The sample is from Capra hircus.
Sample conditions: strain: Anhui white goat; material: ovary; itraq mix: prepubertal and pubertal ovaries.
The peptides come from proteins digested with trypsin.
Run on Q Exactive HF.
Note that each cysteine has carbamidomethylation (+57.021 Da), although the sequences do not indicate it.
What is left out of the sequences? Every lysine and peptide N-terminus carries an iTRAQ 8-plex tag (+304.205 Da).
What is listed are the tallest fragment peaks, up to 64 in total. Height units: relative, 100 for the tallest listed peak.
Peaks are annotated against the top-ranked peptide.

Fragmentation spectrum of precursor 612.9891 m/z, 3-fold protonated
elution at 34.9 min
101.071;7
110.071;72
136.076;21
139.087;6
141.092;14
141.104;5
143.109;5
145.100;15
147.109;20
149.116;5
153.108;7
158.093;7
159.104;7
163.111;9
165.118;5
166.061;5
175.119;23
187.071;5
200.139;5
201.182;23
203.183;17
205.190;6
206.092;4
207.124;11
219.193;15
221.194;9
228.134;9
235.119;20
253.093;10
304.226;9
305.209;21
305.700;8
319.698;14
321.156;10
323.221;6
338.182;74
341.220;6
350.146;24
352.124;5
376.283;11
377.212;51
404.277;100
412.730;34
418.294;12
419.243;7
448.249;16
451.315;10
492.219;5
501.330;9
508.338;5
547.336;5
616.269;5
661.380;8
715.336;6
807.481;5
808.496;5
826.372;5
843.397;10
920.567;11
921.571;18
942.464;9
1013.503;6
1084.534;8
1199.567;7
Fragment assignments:
175.119	y_1 +R
338.182	y_2 +Y
616.269	y_4 +YD
715.336	y_5 +V
843.397	y_6 +Q
942.464	y_7 +V
1013.503	y_8 +A
1084.534	y_9 +A
1199.567	y_10 +N[Deamidated]
404.277	b_1 +V
501.330	b_2 +P
319.698	b_3++ +H
377.212	b_4++ +N[Deamidated]
412.730	b_5++ +A
448.249	b_6++ +A
158.093	y_1-NH3
321.156	y_2-NH3
826.372	y_6-NH3
376.283	a_1
187.071	internal N[Deamidated]A
200.139	internal VQ-CO
207.124	internal PH-CO
228.134	internal VQ
235.119	internal PH
253.093	internal HN[Deamidated]
350.146	internal PHN[Deamidated]
492.219	internal PHN[Deamidated]AA
101.071	imm(Q)
110.071	imm(H)
136.076	imm(Y)
305.209	cleaved tag
Candidate sequences:
- VPHN[Deamidated]AAVQVYDYR (confidence 99%)
Monoisotopic mass: 1835.9473 Da
Error: -1.0 ppm
Share of listed intensity explained: 67%
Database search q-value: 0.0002
Organism: Capra hircus